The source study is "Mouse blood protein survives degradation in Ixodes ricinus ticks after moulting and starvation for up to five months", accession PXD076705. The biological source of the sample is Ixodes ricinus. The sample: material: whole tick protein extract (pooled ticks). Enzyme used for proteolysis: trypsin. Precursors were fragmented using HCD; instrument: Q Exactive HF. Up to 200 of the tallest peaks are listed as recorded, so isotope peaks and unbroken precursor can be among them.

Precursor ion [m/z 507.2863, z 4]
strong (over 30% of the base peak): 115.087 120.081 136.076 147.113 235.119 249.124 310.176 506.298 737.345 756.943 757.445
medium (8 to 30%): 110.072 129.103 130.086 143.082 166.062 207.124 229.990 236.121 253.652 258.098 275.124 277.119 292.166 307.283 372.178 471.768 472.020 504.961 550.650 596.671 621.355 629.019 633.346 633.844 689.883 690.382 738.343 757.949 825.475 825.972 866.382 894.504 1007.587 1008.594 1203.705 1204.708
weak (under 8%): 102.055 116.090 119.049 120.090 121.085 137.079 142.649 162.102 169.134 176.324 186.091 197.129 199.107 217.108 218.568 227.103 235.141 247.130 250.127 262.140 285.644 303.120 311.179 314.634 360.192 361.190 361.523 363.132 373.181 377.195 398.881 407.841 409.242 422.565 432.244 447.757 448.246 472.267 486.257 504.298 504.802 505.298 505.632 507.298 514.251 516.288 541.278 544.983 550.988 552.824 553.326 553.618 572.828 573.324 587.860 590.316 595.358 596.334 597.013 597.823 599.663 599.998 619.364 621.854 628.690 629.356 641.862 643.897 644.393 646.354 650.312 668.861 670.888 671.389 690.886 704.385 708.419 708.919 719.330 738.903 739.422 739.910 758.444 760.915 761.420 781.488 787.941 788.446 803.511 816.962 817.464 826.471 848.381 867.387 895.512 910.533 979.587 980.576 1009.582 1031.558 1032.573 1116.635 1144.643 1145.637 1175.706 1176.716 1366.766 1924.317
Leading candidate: AAPHHPELVRDIALPVYK (0.99)
Modifications: none
Formula: C94H148N26O24
Precursor error: +0.1 ppm
Intensity explained: 41%
Observed mass: 2025.116 Da
Order taken from the database: L8-D11
Ion assignments: immonium E = 102.055, immonium H = 110.072, a2 = 115.087, a2 13C = 116.090, y1-H2O = 129.103, y1-NH3 = 130.086, immonium Y = 136.076, immonium Y 13C = 137.079, b2 = 143.082, y1 = 147.113, y4^2 = 253.652, y2-H2O = 292.166, y2 = 310.176, y2 13C = 311.179, int PVY = 360.192, int PHH = 372.178, int PHH 13C = 373.181, b4 = 377.195, y3 = 409.242, y16^4 = 471.768, y16^4 13C = 472.020, y16^4 13C2 = 472.267, a5 = 486.257, y13^3 = 504.961, y13^3 13C = 505.298, y13^3 13C2 = 505.632, b5 = 514.251, y14^3 = 550.650, y14^3 13C = 550.988, int PELVR = 595.358, y15^3 = 596.334, y15^3 13C = 596.671, y16^3 = 628.690, y11^2 = 643.897, y11^2 13C = 644.393, b12^2 = 668.861, b13^2 = 704.385, y12^2 = 708.419, y12^2 13C = 708.919, y13^2 = 756.943, y13^2 13C = 757.445, y13^2 13C2 = 757.949, y13^2 13C3 = 758.444, b14^2 = 760.915, b14^2 13C = 761.420, y7 = 803.511, y14-NH3^2 = 816.962, y14-NH3^2 13C = 817.464, y14^2 = 825.475, y14^2 13C = 825.972, y14^2 13C2 = 826.471